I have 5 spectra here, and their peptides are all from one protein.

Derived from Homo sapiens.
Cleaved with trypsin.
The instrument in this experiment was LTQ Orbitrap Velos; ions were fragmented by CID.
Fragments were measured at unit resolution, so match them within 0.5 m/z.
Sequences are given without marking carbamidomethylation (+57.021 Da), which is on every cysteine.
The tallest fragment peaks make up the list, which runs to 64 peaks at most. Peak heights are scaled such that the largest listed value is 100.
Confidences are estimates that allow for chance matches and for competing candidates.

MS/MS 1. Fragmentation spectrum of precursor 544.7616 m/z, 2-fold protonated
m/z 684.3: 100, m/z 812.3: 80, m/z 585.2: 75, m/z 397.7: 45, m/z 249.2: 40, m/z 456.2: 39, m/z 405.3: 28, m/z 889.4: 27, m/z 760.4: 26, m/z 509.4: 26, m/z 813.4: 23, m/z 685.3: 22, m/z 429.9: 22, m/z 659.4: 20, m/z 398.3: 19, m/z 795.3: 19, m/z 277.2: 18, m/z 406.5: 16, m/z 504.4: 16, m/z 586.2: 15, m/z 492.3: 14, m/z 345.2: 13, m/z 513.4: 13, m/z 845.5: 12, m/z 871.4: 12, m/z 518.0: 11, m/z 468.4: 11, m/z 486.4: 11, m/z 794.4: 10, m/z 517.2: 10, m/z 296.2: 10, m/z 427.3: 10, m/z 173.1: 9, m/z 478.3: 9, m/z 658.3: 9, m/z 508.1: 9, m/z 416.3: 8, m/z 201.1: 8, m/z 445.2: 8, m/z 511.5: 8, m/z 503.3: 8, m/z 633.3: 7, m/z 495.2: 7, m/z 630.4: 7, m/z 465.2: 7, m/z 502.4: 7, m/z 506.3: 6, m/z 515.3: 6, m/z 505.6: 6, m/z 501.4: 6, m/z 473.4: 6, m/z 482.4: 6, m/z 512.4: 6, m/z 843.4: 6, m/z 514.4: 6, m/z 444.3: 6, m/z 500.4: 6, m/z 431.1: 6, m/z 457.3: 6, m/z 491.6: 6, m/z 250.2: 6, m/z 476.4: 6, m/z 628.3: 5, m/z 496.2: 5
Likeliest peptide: YLQVECDR(+6.02)
Chance of being right: 99%
Marked peaks: 684.3 y5, 812.3 y6, 585.2 y4, 397.7 y6-H2O²⁺, 249.2 a2, 456.2 y3, 405.3 b3, 813.4 y6+i, 685.3 y5+i, 795.3 y6-NH3, 277.2 b2, 504.4 b4, 586.2 y4+i, 794.4 y6-H2O, 296.2 y2, 633.3 b5, 457.3 y3+i, 476.4 a4

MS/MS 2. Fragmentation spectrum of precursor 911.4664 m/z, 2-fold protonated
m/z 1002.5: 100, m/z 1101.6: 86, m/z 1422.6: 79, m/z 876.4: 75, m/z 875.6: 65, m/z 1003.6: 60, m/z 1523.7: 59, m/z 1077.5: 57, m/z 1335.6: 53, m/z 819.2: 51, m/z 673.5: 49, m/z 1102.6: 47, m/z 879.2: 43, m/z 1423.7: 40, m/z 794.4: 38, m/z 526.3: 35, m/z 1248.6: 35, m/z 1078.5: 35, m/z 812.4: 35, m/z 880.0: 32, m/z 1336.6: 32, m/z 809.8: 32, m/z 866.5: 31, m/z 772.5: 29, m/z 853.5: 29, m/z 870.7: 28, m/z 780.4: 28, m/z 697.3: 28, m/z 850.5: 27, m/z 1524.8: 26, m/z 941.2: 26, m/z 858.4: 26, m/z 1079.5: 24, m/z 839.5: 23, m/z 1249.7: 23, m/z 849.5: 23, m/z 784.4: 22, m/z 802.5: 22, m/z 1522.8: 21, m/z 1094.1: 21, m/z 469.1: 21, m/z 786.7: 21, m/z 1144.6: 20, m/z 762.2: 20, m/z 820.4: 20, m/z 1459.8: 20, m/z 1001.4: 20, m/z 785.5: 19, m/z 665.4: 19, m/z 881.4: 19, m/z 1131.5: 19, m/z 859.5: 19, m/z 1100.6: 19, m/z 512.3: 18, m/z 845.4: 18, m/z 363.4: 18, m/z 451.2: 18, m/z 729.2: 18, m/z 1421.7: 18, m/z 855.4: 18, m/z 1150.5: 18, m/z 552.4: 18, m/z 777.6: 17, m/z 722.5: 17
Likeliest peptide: GQLTSSM(+15.99)VDDVFYIVK(+4.03)
Chance of being right: 99%
Marked peaks: 1002.5 y8, 1101.6 y9, 1422.6 y12, 1003.6 y8+i, 1523.7 y13, 1335.6 y11, 819.2 y14²⁺, 673.5 y5, 1102.6 y9+i, 1423.7 y12+i, 526.3 y4, 1248.6 y10, 1336.6 y11+i, 772.5 y6, 1524.8 y13+i, 1249.7 y10+i, 1131.5 b11-H2O

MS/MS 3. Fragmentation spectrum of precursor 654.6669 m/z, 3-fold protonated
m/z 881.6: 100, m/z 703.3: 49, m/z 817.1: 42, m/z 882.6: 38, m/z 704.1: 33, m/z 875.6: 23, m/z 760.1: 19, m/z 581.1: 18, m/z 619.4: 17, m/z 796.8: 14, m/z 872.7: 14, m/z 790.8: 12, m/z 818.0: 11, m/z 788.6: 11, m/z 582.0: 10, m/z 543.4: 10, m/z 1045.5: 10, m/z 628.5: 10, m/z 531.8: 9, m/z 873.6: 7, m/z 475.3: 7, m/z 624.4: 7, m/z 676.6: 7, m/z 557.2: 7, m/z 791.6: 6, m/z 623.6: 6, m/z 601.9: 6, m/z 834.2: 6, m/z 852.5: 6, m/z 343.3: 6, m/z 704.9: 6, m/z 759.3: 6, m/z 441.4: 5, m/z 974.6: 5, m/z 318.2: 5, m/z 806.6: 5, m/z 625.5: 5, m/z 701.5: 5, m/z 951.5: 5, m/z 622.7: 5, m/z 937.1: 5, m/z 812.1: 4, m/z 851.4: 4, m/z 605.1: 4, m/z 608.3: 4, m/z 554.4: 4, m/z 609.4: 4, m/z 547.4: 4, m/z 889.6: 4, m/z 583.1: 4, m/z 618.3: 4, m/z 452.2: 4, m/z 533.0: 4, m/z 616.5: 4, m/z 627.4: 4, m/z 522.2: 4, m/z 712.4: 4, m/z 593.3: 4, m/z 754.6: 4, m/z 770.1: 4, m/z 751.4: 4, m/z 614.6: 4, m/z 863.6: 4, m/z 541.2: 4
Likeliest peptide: AEENLLMVLGTDMSDR(+6.02)R(+6.02)
Chance of being right: 99%
Marked peaks: 881.6 y15²⁺, 703.3 y12²⁺, 817.1 y14²⁺, 875.6 y7-NH3, 760.1 y13²⁺, 872.7 y15-H2O²⁺, 531.8 y9²⁺, 676.6 y5, 343.3 y2

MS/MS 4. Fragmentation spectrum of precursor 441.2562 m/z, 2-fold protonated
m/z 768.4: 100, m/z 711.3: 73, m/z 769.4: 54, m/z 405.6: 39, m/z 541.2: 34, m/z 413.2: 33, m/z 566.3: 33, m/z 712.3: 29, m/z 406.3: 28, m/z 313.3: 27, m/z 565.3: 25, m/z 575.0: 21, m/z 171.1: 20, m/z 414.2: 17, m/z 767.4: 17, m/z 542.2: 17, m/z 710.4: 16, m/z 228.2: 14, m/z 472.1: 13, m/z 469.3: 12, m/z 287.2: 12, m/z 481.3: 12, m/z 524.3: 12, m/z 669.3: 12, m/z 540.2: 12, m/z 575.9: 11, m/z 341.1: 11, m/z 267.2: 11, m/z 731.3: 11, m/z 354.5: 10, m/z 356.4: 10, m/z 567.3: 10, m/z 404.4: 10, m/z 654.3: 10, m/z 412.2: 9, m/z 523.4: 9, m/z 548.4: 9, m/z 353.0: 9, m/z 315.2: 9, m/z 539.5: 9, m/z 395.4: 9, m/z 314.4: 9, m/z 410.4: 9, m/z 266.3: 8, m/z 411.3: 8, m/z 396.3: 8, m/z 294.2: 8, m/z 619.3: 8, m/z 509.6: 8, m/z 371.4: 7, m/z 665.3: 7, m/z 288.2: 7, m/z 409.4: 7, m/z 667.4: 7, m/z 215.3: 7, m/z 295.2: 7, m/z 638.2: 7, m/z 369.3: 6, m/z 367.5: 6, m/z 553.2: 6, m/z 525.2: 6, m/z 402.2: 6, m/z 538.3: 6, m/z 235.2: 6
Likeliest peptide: LGGLQFDK(+4.03)
Chance of being right: 99%
Marked peaks: 768.4 y7, 711.3 y6, 769.4 y7+i, 541.2 y4, 413.2 y3, 712.3 y6+i, 171.1 b2, 228.2 b3, 469.3 b5, 341.1 b4, 731.3 b7, 356.4 y6²⁺, 654.3 y5, 266.3 y2

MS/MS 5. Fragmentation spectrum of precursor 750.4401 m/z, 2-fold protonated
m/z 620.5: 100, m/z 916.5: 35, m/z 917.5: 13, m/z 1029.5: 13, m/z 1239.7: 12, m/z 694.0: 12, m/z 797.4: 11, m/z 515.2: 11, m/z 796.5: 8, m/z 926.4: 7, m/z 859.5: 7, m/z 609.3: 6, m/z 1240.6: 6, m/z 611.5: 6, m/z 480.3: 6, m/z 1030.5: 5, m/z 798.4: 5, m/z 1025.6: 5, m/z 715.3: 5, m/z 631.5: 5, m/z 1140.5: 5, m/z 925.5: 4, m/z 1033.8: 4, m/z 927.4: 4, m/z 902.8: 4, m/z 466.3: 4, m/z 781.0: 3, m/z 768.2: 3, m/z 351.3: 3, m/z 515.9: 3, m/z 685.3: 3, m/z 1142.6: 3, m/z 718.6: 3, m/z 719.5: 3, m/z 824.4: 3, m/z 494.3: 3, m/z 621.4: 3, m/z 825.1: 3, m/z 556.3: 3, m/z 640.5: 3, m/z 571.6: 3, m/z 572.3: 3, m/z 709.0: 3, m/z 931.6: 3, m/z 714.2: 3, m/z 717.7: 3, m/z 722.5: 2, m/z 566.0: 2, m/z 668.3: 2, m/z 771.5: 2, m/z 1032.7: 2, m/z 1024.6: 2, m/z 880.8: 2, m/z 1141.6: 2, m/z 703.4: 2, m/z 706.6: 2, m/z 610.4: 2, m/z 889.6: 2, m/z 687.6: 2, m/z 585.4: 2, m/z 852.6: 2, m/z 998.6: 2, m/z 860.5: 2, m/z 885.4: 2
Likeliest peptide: IFPLLGLHEEGLR(+6.02)
Chance of being right: 99%
Marked peaks: 620.5 y11²⁺, 916.5 y8, 917.5 y8+i, 1029.5 y9, 1239.7 y11, 694.0 y12²⁺, 515.2 y9²⁺, 859.5 y7, 609.3 y5, 1240.6 y11+i, 480.3 y4, 1030.5 y9+i, 351.3 y3, 1142.6 y10, 556.3 a5, 610.4 y5+i, 860.5 y7+i

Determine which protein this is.
Conserved oligomeric Golgi complex subunit 4 (COG4, Q9H9E3).

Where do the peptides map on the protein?
IFPLLGLHEEGLR (221-233), AEENLLMVLGTDMSDRR (247-263), YLQVECDR (305-312), GQLTSSMVDDVFYIVK (444-459), LGGLQFDK (699-706).

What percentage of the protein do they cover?
Of the 785 residues in the protein, the peptides cover 62, or 8%.